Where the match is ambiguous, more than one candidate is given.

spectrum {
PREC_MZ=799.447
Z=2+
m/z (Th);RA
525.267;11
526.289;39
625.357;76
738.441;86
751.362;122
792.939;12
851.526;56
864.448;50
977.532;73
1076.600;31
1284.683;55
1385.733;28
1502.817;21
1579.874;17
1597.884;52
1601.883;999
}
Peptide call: VLTPEEQLADK(hib)LR
Probability: 30%
Assignments: 1284.683 (y10), 1385.733 (y11), 1597.884 (p)

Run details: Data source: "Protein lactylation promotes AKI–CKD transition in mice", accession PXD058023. Derived from Mus musculus. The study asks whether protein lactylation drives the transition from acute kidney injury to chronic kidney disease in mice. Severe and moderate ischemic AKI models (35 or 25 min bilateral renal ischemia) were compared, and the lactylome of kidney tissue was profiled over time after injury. Experimental condition: material: kidney. Proteolysis was carried out with trypsin. Acquisition was done on timsTOF Pro. The software merged each recognised isotope cluster into one peak at charge 1.